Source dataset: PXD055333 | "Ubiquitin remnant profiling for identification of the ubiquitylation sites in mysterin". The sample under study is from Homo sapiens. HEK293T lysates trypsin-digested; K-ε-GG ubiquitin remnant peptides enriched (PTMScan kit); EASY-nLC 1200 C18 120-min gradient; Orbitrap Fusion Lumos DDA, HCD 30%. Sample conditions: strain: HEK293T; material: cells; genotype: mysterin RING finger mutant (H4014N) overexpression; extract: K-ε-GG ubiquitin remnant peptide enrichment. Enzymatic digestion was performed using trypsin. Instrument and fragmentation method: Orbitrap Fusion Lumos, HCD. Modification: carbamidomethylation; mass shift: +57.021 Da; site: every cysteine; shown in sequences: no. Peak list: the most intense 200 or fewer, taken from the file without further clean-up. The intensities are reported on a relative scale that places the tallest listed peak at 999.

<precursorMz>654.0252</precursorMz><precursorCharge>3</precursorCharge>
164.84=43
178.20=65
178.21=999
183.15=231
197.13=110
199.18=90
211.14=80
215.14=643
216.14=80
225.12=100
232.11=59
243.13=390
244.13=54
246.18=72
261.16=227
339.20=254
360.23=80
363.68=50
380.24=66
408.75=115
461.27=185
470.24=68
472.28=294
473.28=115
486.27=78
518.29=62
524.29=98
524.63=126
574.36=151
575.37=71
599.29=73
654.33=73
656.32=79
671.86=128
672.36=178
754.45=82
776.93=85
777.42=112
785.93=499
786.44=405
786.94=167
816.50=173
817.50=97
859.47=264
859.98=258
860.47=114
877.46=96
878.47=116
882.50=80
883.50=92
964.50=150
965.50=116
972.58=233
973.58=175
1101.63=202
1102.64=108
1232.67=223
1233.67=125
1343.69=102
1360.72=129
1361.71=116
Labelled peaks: 183.15 internal-PI-28, 211.14 internal-PI, 215.14 a2, 216.14 a2 M+1, 225.12 b2-18, 243.13 b2, 244.13 y2-17, 261.16 y2, 339.20 internal-PIQ, 360.23 y3, 408.75 y6(2+), 461.27 y4, 470.24 internal-PIQM, 486.27 internal-FPIQ, 524.29 y13(3+), 524.63 y13(3+) M+1, 574.36 y5, 575.37 y5 M+1, 599.29 internal-PIQME, 671.86 y11-18(2+), 672.36 y11-17(2+), 776.93 y13-18(2+), 777.42 y13-17(2+), 785.93 y13(2+), 786.44 y13(2+) M+1, 786.94 y13(2+) M+2, 816.50 y6, 817.50 y6 M+1, 859.47 y14(2+), 859.98 y14(2+) M+1, 972.58 y8, 973.58 y8 M+1, 1101.63 y9, 1102.64 y9 M+1, 1232.67 y10, 1233.67 y10 M+1, 1343.69 y11-17, 1360.72 y11
What it could be:
1. ELFPIQMEGVK(+114.04)LTVNK (confidence 0.99)
Monoisotopic mass: 1959.0499 Da
Mass error: +2.0 ppm
Matched intensity: 68%
Backbone bonds with an ion: 11 of 15
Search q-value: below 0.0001
Taxon: Homo sapiens
Precursor neutral mass: 1959.054 Da
Residues whose order the peaks leave open: E1-L2, P4-I5, G9-V10, N15-K16